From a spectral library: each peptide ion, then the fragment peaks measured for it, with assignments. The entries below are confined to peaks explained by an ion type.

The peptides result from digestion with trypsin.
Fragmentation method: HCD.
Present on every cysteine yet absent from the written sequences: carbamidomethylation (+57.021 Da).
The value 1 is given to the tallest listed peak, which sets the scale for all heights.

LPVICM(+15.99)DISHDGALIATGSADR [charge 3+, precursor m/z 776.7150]
<pre>
110.072=0.32 = imm(H)
157.134=0.28 = internal AL-CO
169.133=0.37 = internal PV-CO
175.119=0.49 = y1
183.149=0.32 = a2
185.129=0.19 = internal AL
185.165=0.36 = internal VI-CO
197.128=0.50 = internal PV
211.144=0.47 = b2
213.160=0.36 = internal VI
310.213=0.39 = b3
505.235=0.23 = y5
606.284=0.44 = y6
677.320=1.00 = y7
677.809=0.19 = b12²⁺
713.329=0.35 = b13²⁺
790.404=0.79 = y8
903.489=0.48 = y9
921.428=0.27 = y18-CH4SO²⁺
953.421=0.22 = y18²⁺
974.529=0.13 = y10
977.969=0.18 = y19-CH4SO²⁺
1009.966=0.29 = y19²⁺
1027.501=0.18 = b9-H2O
1031.547=0.42 = y11
1146.576=0.35 = y12
1283.634=0.15 = y13
1370.667=0.28 = y14
</pre>
How sure: 99%

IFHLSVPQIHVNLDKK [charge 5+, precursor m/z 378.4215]
<pre>
110.072=0.68 = imm(H)
120.081=0.23 = imm(F)
129.102=1.00 = y1-H2O
130.086=0.29 = y1-NH3
147.113=0.48 = y1
257.197=0.13 = y2-H2O
275.208=0.66 = y2
320.171=0.11 = internal HLS-H2O
338.182=0.17 = internal HLS
339.203=0.28 = internal PQI
380.208=0.16 = b3-H2O
390.234=0.17 = y3
397.900=0.23 = y10³⁺
398.216=0.92 = b3
427.248=0.20 = y7²⁺
464.262=0.11 = internal IHVN
476.262=0.39 = internal PQIH
483.790=0.12 = y8²⁺
485.250=0.79 = internal FHLS
538.813=0.11 = y9-H2O²⁺
539.308=0.23 = y9-NH3²⁺
596.345=0.57 = y10²⁺
617.361=0.41 = y5
689.368=0.14 = internal PQIHVN
716.430=0.35 = y6
853.488=0.33 = y7
966.572=0.28 = y8
</pre>
How sure: 98%

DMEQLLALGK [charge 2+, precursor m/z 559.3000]
<pre>
129.102=0.62 = y1-H2O
130.086=0.15 = y1-NH3
147.113=0.16 = y1
186.124=0.14 = y2-H2O
187.108=0.45 = y2-NH3
204.134=0.60 = y2
219.080=1.00 = a2
247.075=0.25 = b2
298.212=0.14 = internal LLA
317.218=0.35 = y3
353.181=0.15 = internal EQL-H2O
371.192=0.12 = internal EQL
388.256=0.42 = y4
501.340=0.27 = y5
614.425=0.28 = y6
725.457=0.18 = y7-NH3
742.484=0.15 = y7
871.527=0.20 = y8
</pre>
How sure: 99%